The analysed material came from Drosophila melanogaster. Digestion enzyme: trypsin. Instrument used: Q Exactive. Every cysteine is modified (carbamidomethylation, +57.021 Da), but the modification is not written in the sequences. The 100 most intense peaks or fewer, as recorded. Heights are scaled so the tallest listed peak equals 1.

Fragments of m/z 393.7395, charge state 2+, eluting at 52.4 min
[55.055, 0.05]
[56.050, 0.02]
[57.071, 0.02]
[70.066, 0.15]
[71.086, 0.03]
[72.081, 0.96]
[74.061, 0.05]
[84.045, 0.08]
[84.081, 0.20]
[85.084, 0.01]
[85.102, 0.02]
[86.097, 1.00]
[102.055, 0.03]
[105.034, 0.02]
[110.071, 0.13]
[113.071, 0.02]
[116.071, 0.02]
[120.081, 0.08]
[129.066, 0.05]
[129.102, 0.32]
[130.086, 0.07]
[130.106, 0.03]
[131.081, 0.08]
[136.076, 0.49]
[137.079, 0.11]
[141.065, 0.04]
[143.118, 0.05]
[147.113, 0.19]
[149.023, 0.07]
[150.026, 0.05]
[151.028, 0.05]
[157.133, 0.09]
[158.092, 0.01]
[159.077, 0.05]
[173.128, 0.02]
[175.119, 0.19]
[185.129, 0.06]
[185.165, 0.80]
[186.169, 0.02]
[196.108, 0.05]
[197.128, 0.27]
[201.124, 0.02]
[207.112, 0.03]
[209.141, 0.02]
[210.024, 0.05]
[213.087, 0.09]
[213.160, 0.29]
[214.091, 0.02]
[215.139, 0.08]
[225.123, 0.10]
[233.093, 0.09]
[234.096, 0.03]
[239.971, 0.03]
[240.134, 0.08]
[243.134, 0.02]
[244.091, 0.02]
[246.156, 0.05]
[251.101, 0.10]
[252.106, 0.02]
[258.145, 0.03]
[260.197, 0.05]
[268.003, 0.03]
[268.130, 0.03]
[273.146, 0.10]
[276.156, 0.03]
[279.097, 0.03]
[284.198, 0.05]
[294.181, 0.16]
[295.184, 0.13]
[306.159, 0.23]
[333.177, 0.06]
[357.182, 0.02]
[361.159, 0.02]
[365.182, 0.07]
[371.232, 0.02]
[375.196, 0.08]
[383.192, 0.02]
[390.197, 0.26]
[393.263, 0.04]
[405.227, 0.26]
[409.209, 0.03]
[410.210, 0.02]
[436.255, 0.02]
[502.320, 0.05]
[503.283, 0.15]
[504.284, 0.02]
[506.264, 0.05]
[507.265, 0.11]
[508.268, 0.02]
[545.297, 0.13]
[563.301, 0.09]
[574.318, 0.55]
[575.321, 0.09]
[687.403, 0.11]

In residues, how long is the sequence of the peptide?
Residue count: 8.

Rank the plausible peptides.
VLALGGEK
Estimated probability: 99%

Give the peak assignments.
72.081 → imm. V
84.045 → imm. E-H2O
84.081 → imm. K-NH3
85.084 → imm. K-NH3 isotope
86.097 → imm. L/I
102.055 → imm. E
129.102 → y1-H2O
130.086 → y1-NH3
130.106 → y1-H2O isotope
147.113 → y1
157.133 → internal LA-CO
185.129 → internal LA
185.165 → a2
186.169 → a2 isotope
213.160 → b2
244.091 → internal GGE
258.145 → y2-H2O
276.156 → y2
284.198 → b3
333.177 → y3
390.197 → y4
503.283 → y5
504.284 → y5 isotope
574.318 → y6
575.321 → y6 isotope
687.403 → y7